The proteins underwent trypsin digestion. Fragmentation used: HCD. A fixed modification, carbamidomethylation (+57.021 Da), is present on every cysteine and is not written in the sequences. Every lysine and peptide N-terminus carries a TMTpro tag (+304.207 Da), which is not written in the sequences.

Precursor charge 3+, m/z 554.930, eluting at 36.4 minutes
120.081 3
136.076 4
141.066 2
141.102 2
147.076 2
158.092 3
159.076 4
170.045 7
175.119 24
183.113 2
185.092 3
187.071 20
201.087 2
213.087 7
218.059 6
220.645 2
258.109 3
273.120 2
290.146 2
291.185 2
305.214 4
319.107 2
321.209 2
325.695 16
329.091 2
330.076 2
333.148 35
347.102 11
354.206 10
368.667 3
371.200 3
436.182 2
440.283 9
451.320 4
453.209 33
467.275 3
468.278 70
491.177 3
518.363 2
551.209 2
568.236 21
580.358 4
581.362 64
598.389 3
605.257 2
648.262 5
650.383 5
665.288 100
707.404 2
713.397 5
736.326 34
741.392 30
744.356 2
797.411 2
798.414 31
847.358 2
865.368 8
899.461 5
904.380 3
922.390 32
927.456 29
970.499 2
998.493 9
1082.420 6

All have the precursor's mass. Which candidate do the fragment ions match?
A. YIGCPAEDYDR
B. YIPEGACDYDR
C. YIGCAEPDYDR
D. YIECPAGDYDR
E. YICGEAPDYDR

Choice E, YICGEAPDYDR. Count of matched b and y ions: 9 for A, 7 for B, 12 for C, 7 for D and 17 for E.

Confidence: 99%
Peak annotations:
665.288  y5
468.278  b1
581.362  b2
333.148  y5++
736.326  y6
453.209  y3
922.390  y8
798.414  b4
741.392  b3
927.456  b5
175.119  y1
568.236  y4
187.071  internal-GE
347.102  internal-CGE
998.493  b6
440.283  a1
865.368  y7
213.087  internal-PD
218.059  internal-CG
1082.420  y9
899.461  a5
713.397  a3
648.262  y5-NH3
136.076  Y immonium
305.214  whole tag
159.076  internal-GE-CO
368.667  y6++
904.380  y8-H2O
258.109  internal-GEA
491.177  internal-PDYD
185.092  internal-PD-CO
158.092  y1-NH3
847.358  y7-H2O
201.087  internal-EA
551.209  y4-NH3
970.499  a6
290.146  y2
273.120  y2-NH3
329.091  internal-CGE-H2O
436.182  y3-NH3